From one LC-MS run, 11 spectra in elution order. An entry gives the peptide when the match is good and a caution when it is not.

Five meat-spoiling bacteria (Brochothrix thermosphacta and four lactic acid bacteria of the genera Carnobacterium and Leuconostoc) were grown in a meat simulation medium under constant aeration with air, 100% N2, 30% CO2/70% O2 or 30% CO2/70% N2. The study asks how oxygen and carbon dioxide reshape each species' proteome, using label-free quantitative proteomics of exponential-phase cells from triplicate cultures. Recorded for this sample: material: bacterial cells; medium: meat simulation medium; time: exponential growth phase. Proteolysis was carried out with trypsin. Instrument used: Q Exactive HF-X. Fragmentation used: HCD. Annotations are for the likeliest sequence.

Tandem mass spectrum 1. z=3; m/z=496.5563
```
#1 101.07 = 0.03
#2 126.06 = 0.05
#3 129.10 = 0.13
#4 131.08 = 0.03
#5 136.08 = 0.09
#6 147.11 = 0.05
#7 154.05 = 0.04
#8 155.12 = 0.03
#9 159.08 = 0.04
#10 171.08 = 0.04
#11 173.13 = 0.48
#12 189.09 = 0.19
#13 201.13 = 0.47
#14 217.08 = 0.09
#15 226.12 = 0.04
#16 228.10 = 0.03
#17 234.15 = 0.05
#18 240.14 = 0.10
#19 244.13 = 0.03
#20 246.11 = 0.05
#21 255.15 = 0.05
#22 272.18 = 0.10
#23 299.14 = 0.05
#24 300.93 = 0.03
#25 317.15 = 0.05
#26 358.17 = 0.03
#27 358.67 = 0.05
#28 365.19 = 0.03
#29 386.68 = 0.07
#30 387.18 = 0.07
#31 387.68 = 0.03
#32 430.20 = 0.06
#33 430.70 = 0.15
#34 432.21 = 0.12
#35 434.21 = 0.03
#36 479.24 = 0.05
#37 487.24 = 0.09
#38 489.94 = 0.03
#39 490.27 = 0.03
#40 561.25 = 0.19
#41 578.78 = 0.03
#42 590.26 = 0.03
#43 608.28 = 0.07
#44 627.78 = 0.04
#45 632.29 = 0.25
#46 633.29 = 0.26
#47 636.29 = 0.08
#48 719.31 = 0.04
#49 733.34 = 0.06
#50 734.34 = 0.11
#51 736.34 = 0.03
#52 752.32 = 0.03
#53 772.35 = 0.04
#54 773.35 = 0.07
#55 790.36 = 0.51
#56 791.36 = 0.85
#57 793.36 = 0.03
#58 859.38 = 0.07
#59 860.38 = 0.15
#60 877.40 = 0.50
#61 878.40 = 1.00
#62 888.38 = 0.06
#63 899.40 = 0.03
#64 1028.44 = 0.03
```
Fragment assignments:
mz,ion
101.07,Imm-Q
129.10,y1-H2O
136.08,Imm-Y
147.11,y1
189.09,a2
217.08,b2
234.15,y2
365.19,y3
479.24,y4
578.78,y9++
590.26,y5-H2O
608.28,y5
627.78,y10-NH3++
636.29,y10++
719.31,y6-NH3
736.34,y6
752.32,b6
899.40,y7
1028.44,y8
Hits:
- SEN[Deamidated]KEYQENMSK, probability 0.90
Chemical formula: C60H94N16O26S
Monoisotopic mass: 1486.6246 Da
Share of listed intensity explained: 14%
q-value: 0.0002
Residues whose order the peaks leave open: S1-E2

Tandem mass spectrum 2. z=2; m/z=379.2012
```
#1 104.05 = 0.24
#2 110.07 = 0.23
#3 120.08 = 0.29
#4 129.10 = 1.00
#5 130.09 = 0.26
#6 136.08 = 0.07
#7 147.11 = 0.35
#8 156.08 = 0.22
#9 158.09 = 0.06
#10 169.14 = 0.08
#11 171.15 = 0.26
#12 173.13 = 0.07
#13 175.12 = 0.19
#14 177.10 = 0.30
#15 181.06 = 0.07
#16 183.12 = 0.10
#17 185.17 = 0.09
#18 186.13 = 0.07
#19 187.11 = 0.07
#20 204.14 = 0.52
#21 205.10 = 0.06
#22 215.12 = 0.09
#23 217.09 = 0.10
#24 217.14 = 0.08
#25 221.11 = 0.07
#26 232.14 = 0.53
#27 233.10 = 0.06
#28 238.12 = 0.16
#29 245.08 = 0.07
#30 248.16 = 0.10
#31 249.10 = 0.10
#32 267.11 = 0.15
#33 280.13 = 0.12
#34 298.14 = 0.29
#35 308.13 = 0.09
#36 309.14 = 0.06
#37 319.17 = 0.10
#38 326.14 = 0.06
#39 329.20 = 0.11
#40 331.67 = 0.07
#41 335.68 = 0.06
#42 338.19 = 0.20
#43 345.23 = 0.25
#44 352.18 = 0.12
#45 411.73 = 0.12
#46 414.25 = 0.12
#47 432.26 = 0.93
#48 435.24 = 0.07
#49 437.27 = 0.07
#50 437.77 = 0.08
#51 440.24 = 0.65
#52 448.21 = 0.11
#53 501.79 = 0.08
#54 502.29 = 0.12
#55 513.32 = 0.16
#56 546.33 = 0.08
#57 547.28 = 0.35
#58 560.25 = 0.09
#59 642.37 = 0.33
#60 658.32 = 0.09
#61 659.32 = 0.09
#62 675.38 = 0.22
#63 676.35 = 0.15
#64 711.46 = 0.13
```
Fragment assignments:
mz,ion
158.09,y1-NH3
175.12,y1
215.12,y2-NH3
217.09,a2
232.14,y2
245.08,b2
326.14,b3-H2O
345.23,y3
414.25,y4
513.32,y5
642.37,y6
Hits:
- DEVS[Dehydrated]LGR, probability 0.40
- DE[Dehydrated]VSLGR, probability 0.05
- D[Dehydrated]EVSLGR, probability 0.05

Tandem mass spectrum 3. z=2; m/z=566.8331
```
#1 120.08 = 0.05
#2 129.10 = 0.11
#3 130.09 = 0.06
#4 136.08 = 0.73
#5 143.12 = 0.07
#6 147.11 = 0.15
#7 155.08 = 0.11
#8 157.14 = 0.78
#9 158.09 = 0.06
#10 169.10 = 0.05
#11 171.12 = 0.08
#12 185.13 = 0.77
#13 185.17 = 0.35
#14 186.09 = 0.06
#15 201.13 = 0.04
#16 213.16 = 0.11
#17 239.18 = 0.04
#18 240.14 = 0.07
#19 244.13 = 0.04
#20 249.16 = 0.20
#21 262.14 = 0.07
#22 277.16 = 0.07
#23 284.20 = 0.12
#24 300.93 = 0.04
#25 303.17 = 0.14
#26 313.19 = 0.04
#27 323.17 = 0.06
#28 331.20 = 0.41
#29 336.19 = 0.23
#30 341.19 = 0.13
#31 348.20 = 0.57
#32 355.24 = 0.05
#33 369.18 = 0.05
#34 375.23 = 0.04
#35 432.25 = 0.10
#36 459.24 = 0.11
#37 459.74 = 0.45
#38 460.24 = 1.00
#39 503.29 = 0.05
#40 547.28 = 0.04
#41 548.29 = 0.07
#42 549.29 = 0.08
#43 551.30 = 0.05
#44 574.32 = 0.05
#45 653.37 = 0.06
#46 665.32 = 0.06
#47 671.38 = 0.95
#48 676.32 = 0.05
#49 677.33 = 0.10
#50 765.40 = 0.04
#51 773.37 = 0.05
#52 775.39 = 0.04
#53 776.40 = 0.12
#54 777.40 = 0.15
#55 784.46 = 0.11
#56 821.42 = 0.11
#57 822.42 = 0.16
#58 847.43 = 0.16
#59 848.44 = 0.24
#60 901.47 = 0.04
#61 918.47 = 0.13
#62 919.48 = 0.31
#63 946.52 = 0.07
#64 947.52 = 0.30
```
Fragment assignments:
mz,ion
129.10,y1-H2O
130.09,y1-NH3
136.08,Imm-Y
147.11,y1
157.14,a2
169.10,int. PA
185.13,b2
240.14,int. PAA
244.13,int. AAT
249.16,int. IY-CO
277.16,int. IY
313.19,y3-H2O
331.20,y3
336.19,y7++
341.19,int. PAAT
348.20,b3
432.25,y4
503.29,y5
574.32,y6
653.37,y7-H2O
671.38,y7
784.46,y8
Hits:
- AIYIPAATPSK selected as M+1, probability 0.99
Chemical formula: C53H86N12O15
Monoisotopic mass: 1130.6336 Da
Share of listed intensity explained: 51%
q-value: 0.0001
Protein: Alpha/beta hydrolase (CKN69_12070, A0A5F0MCP8)
Species: Carnobacterium divergens
Residues whose order the peaks leave open: A1-I2, P9-S10

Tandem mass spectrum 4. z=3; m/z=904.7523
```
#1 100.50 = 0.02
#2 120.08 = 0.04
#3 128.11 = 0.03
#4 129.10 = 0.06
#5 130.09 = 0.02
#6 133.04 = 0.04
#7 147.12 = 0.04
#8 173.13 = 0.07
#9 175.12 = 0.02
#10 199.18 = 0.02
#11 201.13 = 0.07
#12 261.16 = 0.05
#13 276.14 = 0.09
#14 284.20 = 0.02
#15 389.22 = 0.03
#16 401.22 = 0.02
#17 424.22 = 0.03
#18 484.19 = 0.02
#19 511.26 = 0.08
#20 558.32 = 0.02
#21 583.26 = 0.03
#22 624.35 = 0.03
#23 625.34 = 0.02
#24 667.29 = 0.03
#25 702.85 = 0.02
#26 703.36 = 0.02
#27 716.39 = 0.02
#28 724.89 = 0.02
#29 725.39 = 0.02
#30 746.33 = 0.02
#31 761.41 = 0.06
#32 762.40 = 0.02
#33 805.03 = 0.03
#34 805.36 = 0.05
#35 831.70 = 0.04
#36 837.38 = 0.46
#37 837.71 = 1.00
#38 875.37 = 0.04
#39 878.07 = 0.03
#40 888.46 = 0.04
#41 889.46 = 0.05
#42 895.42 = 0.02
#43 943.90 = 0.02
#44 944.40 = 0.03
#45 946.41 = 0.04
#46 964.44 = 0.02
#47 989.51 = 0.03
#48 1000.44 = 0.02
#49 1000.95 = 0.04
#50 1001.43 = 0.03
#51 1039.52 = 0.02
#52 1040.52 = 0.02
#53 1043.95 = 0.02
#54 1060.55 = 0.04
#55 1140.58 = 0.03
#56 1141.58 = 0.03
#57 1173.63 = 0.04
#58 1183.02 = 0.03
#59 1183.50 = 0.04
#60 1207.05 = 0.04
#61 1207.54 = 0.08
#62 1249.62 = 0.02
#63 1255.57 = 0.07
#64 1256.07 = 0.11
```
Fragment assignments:
mz,ion
129.10,y1-H2O
130.09,y1-NH3
133.04,Imm-C(cam)
147.12,y1
173.13,a2
201.13,b2
261.16,y2
424.22,y3
511.26,y4
624.35,y5
702.85,y12++
761.41,y6
805.03,y20+++
805.36,y20+++ 13C
837.38,y21+++
837.71,y21+++ 13C
889.46,y7
964.44,y16++
1043.95,b18++
1207.05,y20++
1255.57,y21++
1256.07,y21++ 13C
Hits:
- VTPPC[Carbamidomethyl]EVYEAC[Carbamidomethyl]GGC[Carbamidomethyl]QLQHLSYNK selected as M+2, probability 0.90
Chemical formula: C115H176N32O38S3
Monoisotopic mass: 2709.1985 Da
Share of listed intensity explained: 66%
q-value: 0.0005
Residues whose order the peaks leave open: V1-T2, P4-V7, Y8-C11, G12-L16

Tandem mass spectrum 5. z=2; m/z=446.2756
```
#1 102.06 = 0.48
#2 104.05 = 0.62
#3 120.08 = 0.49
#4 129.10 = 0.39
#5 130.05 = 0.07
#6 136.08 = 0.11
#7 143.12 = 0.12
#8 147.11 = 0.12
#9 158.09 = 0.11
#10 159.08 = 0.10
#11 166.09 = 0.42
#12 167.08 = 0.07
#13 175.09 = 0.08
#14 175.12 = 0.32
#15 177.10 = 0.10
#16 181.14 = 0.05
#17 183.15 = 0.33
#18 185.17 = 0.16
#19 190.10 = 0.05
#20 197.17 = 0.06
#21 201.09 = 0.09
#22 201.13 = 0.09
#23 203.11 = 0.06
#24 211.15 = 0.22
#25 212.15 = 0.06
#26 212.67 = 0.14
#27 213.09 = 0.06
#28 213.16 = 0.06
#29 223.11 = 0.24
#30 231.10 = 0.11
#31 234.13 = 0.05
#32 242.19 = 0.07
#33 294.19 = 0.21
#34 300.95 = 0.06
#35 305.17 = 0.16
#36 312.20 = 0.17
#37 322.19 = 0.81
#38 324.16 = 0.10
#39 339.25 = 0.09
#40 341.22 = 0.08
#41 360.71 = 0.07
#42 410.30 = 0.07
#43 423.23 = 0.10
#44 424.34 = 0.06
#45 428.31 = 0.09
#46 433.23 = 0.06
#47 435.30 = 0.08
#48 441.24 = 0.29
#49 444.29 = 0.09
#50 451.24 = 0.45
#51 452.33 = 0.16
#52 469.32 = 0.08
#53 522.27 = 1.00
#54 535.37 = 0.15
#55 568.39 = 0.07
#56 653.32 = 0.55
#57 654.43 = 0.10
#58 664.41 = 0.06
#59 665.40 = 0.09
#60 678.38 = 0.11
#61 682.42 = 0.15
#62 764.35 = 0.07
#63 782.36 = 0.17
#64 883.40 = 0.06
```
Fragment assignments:
mz,ion
120.08,Imm-F
166.09,y1
211.15,b2-NH3
212.15,b2-NH3 13C
223.11,y2
324.16,y3
423.23,y4
469.32,b4
568.39,b5
Hits:
- KVQLVTGF, probability 0.65

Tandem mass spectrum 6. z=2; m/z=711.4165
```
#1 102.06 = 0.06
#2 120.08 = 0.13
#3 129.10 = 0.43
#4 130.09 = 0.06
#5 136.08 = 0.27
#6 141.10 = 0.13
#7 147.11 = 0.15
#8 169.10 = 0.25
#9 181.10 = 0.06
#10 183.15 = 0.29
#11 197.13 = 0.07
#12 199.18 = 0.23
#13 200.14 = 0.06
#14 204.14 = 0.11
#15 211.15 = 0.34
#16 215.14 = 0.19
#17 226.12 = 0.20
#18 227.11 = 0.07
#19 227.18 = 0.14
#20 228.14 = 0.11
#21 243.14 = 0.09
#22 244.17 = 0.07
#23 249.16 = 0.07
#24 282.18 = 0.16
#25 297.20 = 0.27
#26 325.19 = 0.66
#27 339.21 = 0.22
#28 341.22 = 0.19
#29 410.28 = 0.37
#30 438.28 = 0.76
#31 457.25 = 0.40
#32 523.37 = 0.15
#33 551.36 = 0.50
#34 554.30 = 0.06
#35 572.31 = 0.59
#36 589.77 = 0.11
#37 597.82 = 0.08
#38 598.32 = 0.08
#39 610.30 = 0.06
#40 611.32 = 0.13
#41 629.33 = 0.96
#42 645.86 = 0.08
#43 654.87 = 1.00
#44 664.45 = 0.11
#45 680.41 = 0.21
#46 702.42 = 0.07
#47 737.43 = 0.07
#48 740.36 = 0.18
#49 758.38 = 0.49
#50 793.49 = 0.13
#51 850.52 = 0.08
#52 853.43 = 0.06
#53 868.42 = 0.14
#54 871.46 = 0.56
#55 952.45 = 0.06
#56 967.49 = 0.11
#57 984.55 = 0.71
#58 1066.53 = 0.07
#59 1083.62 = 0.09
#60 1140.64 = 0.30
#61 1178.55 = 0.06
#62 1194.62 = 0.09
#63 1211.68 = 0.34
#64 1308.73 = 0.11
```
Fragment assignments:
mz,ion
102.06,Imm-E
129.10,y1-H2O
130.09,y1-NH3
141.10,int. PA-CO
147.11,y1
169.10,int. PA
183.15,a2
199.18,int. LL-CO
204.14,y2
211.15,b2
215.14,int. LE-CO
226.12,int. PAG
227.18,int. LL
228.14,int. AGV
243.14,int. LE
282.18,b3
325.19,int. PAGV
339.21,b4
341.22,int. AGVL
410.28,a5
438.28,b5
457.25,y5-H2O
523.37,a6
551.36,b6
554.30,y6-H2O
572.31,y6
611.32,y7-H2O
629.33,y7
645.86,y14-H2O++
654.87,y14++
664.45,b7
740.36,y8-H2O
758.38,y8
793.49,b8
850.52,b9
871.46,y9
984.55,y10
1083.62,y11
1140.64,y12
1211.68,y13
1308.73,y14
Hits:
- IPAGVLLEGPP[Oxidation]GTGK, probability 0.70

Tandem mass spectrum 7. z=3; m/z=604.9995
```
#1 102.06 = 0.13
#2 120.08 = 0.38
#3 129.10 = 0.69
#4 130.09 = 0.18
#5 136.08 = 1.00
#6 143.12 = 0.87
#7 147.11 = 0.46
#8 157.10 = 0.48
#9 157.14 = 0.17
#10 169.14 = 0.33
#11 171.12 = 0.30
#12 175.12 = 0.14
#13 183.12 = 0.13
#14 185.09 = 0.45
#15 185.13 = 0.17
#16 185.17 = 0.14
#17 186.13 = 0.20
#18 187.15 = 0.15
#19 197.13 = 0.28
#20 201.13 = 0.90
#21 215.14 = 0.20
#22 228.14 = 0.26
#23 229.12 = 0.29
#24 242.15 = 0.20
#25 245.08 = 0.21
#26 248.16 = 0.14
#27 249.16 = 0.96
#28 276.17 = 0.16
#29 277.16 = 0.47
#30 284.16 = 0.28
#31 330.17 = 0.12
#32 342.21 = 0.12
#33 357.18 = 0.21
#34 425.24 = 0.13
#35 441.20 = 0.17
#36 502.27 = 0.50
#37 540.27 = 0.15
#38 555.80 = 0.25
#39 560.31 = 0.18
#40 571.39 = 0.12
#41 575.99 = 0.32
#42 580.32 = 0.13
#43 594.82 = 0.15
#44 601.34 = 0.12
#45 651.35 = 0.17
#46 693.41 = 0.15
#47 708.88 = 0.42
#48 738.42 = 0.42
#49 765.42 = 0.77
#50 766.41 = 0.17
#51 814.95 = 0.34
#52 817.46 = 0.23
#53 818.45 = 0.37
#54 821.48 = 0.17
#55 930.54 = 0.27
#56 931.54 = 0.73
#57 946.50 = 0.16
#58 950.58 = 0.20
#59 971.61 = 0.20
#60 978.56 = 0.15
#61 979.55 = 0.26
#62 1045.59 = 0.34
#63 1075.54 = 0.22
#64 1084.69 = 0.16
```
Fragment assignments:
mz,ion
102.06,Imm-E
129.10,y1-H2O
130.09,y1-NH3
147.11,y1
157.10,a2
185.09,b2
284.16,b3
357.18,int. EQV
425.24,int. PVLD
560.31,y5
575.99,y15+++
594.82,y10++
651.35,y11++
708.88,y12++
765.42,y13++
814.95,y14++
817.46,y7
946.50,y8
1075.54,y9
Hits:
- SPVLDLLEEEKGEQVK, probability 0.99
Chemical formula: C79H133N19O29
Monoisotopic mass: 1811.9517 Da
Share of listed intensity explained: 31%
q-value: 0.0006
Protein: Thioredoxin (trxA, A0A2R8A1R7)
Species: Carnobacterium divergens
Residues whose order the peaks leave open: E10-K11, G12-V15

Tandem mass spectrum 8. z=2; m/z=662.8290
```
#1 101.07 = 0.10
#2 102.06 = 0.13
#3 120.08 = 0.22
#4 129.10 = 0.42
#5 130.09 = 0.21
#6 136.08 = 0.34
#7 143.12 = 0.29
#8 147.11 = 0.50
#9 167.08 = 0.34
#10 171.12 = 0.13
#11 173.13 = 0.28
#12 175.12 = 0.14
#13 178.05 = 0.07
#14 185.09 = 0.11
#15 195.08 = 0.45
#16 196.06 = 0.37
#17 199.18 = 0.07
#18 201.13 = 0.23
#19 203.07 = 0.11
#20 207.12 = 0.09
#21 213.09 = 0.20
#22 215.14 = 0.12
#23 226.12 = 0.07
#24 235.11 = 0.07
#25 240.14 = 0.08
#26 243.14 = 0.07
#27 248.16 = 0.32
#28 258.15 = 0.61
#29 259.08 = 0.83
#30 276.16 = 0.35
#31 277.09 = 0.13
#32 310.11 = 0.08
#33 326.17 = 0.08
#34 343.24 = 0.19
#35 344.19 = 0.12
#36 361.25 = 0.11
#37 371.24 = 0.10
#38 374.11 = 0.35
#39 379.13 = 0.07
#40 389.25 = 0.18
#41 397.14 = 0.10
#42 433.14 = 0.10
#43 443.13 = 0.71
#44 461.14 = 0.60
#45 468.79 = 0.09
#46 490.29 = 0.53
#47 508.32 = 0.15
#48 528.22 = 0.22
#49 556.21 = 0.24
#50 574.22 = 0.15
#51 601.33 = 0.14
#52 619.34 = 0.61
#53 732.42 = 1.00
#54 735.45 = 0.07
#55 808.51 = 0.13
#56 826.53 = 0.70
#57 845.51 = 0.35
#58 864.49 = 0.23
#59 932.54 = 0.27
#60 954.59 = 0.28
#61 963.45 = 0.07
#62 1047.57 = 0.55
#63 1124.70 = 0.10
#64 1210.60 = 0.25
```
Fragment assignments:
mz,ion
102.06,a1
129.10,y1-H2O
130.09,y1-NH3
147.11,y1
173.13,int. SL-CO
201.13,int. SL
203.07,int. DS
213.09,b2-CH4SO
215.14,int. TI
243.14,int. LE
258.15,y2-H2O
259.08,b2-H2O
276.16,y2
277.09,b2
326.17,int. LET-H2O
344.19,int. LET
371.24,y3-H2O
374.11,b3-H2O
389.25,y3
461.14,b4-H2O
490.29,y4
574.22,b5-H2O
601.33,y5-H2O
619.34,y5
732.42,y6
845.51,y7
932.54,y8
1047.57,y9
Hits:
- EM[Oxidation]DSLLETIEK selected as M+1, probability 0.99
Chemical formula: C55H94N12O23S
Monoisotopic mass: 1322.6275 Da
Share of listed intensity explained: 56%
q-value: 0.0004
Residues whose order the peaks leave open: E1-M2

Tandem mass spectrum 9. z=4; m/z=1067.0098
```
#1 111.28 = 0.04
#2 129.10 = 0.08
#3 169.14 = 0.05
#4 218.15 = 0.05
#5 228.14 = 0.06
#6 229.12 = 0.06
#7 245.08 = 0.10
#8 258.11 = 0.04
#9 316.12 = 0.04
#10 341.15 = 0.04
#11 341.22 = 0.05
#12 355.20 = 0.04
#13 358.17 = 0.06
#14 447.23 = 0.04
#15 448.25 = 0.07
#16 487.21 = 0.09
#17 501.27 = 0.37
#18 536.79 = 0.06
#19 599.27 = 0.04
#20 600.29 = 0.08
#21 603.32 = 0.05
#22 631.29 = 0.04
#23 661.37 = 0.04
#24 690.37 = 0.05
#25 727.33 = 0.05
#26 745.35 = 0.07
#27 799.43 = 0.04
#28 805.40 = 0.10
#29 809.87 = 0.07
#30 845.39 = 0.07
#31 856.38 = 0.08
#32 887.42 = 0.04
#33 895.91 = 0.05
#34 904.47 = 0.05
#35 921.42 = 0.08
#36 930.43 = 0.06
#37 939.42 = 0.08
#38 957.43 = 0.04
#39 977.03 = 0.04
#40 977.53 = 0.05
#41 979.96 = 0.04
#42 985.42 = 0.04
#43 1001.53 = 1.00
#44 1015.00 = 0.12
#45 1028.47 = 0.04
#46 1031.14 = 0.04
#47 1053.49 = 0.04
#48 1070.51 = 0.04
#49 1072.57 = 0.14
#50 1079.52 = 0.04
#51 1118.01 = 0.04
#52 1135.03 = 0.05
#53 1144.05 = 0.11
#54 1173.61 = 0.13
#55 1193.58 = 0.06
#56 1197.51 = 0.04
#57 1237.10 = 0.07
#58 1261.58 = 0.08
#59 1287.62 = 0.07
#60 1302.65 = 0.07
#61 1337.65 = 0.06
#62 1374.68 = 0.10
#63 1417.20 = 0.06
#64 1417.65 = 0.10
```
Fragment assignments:
mz,ion
129.10,y1-H2O
218.15,y2
229.12,b2
245.08,int. DE
258.11,int. EQ
316.12,int. DEA
355.20,int. PEK
358.17,b3
448.25,y4
487.21,b4
501.27,y9++
536.79,y10++
599.27,int. PEKDE
600.29,b5
631.29,b11++
690.37,y6
727.33,int. PEKDEQ
745.35,b13++
799.43,b7
805.40,y7
809.87,b14++
845.39,b15++
895.91,b16++
904.47,y8
930.43,b17-H2O++
979.96,b18-H2O++
1001.53,y9
1015.00,y18++
1053.49,b19++
1070.51,y19-H2O++
1072.57,y10
1079.52,y19++
1118.01,b20++
1135.03,y20-H2O++
1144.05,y20++
1173.61,y11
1193.58,y21++
1237.10,y22++
1261.58,b11
1287.62,y23++
1302.65,y12
Hits:
- LDEEIKASMDEIDEATSVEEPEKDEQETAPVDELTEAK selected as M+2, probability 0.99
Chemical formula: C177H284N42O77S
Monoisotopic mass: 4261.9319 Da
Share of listed intensity explained: 76%
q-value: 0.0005
Protein: Protein GrpE (grpE, A0A5F0MBG9)
Species: Carnobacterium divergens
Residues whose order the peaks leave open: L1-D2, K6-A7, S8-E11, I12-D13, P21-Q26, E33-L34, T35-E36, A37-K38

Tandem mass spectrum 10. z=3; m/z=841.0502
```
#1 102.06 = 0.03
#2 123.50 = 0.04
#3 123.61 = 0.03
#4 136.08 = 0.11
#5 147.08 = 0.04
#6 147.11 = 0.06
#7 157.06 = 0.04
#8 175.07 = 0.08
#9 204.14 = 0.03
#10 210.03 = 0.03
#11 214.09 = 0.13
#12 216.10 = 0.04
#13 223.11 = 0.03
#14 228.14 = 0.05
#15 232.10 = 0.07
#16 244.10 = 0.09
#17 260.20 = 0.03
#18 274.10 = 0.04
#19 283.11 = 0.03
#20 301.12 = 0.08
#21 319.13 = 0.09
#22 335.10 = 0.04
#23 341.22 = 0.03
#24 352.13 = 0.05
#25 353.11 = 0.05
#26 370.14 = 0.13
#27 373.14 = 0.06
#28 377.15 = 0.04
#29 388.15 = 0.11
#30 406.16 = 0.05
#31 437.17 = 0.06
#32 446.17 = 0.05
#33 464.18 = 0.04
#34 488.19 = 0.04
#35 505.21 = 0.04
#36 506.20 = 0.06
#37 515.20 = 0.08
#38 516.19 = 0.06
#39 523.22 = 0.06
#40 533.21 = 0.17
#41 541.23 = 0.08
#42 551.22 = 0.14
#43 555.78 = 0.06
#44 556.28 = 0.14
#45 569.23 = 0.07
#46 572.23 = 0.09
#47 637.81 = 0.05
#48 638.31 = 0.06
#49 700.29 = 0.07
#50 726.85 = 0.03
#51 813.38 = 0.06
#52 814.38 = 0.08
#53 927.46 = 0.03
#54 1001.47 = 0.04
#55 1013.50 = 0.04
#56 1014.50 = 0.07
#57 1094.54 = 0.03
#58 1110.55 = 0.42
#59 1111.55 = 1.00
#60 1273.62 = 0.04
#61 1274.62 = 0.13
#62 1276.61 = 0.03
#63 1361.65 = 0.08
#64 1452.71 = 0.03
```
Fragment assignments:
mz,ion
102.06,Imm-E
136.08,Imm-Y
147.11,y1
204.14,y2
216.10,a2
244.10,b2
373.14,b3
726.85,y13++
1001.47,y18++
Hits:
- NEEFGETYVGFENHN[Deamidated]GMTFLGK, probability 0.40
- NEEFGETYVGFEN[Deamidated]HNGMTFLGK, probability 0.10

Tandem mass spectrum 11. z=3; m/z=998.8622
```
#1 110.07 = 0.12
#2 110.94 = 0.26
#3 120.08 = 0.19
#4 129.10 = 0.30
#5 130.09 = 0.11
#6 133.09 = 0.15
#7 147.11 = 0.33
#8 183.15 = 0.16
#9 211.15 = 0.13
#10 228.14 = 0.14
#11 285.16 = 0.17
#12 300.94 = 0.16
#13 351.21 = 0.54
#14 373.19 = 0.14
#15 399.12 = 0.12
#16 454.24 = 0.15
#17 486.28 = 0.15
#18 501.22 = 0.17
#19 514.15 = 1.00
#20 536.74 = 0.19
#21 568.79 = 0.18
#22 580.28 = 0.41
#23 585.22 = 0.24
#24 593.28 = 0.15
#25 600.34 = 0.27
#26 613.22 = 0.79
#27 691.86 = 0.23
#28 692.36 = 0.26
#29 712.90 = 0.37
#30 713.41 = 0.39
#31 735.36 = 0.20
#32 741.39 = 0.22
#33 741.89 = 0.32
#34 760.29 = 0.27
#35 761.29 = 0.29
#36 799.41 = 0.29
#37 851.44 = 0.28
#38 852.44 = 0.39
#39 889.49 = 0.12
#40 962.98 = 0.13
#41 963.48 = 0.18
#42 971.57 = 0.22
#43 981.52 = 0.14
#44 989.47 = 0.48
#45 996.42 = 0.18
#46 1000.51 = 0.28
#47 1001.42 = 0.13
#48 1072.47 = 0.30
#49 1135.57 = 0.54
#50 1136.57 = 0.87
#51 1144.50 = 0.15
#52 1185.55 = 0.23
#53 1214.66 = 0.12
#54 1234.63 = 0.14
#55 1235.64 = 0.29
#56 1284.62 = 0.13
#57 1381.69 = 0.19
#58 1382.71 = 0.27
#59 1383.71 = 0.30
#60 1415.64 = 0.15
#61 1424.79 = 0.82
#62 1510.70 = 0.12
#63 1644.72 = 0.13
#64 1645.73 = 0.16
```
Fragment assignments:
mz,ion
110.07,Imm-H
120.08,Imm-F
486.28,y9++
501.22,b10++
536.74,b11++
593.28,b12++
712.90,y13++
713.41,y13++ 13C
735.36,b15++
971.57,y9
1001.42,b10
1072.47,b11
1185.55,b12
1214.66,y11
1284.62,b13
1424.79,y13
Hits:
- MHGFEAEGAAAIVQGVPIENPETIATAIR selected as M+2, probability 0.90
Chemical formula: C131H210N36O42S
Monoisotopic mass: 2991.5124 Da
Share of listed intensity explained: 23%
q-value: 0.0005
Protein: Threonine synthase (CKN69_07980, A0A7Z8G589)
Species: Carnobacterium divergens
Residues whose order the peaks leave open: M1-A10, Q14-G15, P17-I18, E19-N20, P21-R29